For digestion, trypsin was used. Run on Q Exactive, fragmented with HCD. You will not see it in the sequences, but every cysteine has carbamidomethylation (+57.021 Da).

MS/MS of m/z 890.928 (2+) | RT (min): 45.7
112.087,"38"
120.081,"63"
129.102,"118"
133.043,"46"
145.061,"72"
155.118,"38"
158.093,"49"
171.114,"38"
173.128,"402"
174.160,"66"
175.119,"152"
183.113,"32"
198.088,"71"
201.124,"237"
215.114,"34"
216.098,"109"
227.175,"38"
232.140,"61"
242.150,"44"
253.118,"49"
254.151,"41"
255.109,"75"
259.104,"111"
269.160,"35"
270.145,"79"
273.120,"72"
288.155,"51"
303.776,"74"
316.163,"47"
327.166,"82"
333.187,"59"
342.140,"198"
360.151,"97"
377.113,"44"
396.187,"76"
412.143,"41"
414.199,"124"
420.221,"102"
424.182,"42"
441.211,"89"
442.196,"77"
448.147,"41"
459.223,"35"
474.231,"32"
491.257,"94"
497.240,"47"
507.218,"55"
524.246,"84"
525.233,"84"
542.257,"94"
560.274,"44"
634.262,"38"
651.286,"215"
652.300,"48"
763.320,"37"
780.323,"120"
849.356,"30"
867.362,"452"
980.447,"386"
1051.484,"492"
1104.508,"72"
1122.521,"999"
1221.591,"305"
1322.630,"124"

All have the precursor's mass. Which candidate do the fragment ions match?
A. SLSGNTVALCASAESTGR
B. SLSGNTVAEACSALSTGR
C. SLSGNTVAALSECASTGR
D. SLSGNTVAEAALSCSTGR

Pick C, SLSGNTVAALSECASTGR.

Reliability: very high, 99%
Identified fragments:
R-NH3 immonium 112.087
C(cam) immonium 133.043
internal SG 145.061
y_1-NH3 158.093
internal VA 171.114
a_2 173.128
y_1 175.119
b_2-H2O 183.113
internal NT-H2O 198.088
b_2 201.124
y_2-NH3 215.114
internal NT 216.098
y_2 232.140
internal VAA 242.150
internal GNT-H2O 255.109
internal SGN 259.104
b_3-H2O 270.145
internal GNT 273.120
b_3 288.155
y_3-NH3 316.163
b_4-H2O 327.166
y_3 333.187
internal SGNT 360.151
internal SEC 377.113
y_4 420.221
b_5-H2O 441.211
b_5-NH3 442.196
internal SECA 448.147
b_5 459.223
y_5-NH3 474.231
y_5 491.257
b_6-H2O 542.257
b_6 560.274
y_6-NH3 634.262
y_6 651.286
y_7 780.323
y_8-H2O 849.356
y_8 867.362
y_9 980.447
y_10 1051.484
y_11-H2O 1104.508
y_11 1122.521
y_12 1221.591
y_13 1322.630